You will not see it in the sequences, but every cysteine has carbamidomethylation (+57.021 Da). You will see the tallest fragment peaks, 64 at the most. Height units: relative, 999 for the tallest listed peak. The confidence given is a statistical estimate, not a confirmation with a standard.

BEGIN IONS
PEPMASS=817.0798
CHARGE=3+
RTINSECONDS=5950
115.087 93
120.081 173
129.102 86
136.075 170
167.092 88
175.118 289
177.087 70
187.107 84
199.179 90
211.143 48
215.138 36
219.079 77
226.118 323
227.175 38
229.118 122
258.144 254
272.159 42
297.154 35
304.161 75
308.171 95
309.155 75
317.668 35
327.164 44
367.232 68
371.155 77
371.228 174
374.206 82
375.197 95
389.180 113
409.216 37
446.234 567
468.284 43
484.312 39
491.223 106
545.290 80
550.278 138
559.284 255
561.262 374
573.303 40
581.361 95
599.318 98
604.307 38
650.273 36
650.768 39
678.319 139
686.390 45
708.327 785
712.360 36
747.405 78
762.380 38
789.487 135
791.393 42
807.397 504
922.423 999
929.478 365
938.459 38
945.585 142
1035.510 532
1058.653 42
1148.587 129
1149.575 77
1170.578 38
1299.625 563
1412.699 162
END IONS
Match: [+42.0106]-QAPQTIHLPSGEILDVFDAAER, 90%
Formula: C108H169N29O36 | Monoisotopic mass: 2448.2285 Da | Precursor error: -4.5 ppm | Share of listed intensity explained: 55% | Bond coverage: 10 of 21 | Source protein: Cytoplasmic aconitate hydratase (ACO1, P21399) | Residues the ladder does not order: Q1-E12
Fragment assignments:
120.08 → imm F
175.12 → y1
199.18 → IL-CO internal
211.14 → LP internal
215.14 → TI internal
226.12 → PQ internal
227.18 → IL internal
229.12 → LD internal
297.15 → APQ internal
304.16 → y2
309.16 → PQT-H2O internal
327.16 → PQT internal
371.16 → PSGE internal
375.20 → y3
446.23 → y4
561.26 → y5
708.33 → y6
807.40 → y7
922.42 → y8
1035.51 → y9
1148.59 → y10

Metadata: The analysed material came from Homo sapiens. Experimental condition: material: liver tissue; method: LC-MS/MS, Q Exactive HF. The digestion used trypsin. Tandem mass spectra were obtained by HCD.